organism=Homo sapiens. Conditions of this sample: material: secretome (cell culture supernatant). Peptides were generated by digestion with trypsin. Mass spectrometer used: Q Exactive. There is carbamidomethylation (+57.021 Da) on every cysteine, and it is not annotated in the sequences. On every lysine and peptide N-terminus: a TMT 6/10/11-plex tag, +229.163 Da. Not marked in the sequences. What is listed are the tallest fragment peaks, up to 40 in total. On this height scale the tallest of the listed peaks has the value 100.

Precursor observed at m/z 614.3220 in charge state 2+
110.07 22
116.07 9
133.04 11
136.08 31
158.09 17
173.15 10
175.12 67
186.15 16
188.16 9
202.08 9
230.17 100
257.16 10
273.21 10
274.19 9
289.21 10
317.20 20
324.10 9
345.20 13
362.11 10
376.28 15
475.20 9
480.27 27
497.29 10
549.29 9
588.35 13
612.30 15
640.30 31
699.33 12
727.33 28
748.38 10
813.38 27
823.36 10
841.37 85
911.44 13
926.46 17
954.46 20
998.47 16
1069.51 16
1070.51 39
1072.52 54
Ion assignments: Imm-C(cam) 133.04 | Imm-Y 136.08 | y1-NH3 158.09 | y1 175.12 | int(SN) 202.08 | tag ion 230.17 | y2-NH3 257.16 | y2 274.19 | a1 289.21 | b1 317.20 | int(YC) 324.10 | int(CSN) 362.11 | int(CSNL) 475.20 | b2 480.27 | y5 588.35 | a3 612.30 | b3 640.30 | a4 699.33 | b4 727.33 | y6 748.38 | a5 813.38 | b5-H2O 823.36 | b5 841.37 | y7 911.44 | a6 926.46 | b6 954.46
Peptide call: SYCSNLVR
Conf.: high, 99%
Also possible: none in contention
Modified residues: only the fixed ones
Molecular formula: C49[13C]4H87N14[15N]O16S
Calculated mass: 1226.6280 Da
Precursor error: +1.1 ppm
Bond coverage: 7 of 7
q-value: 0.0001
Protein match: FACT complex subunit SPT16 (SUPT16H, Q9Y5B9)
Protein positions: 281-288
Measured neutral mass: 1226.629 Da
Stretches of unproven order: none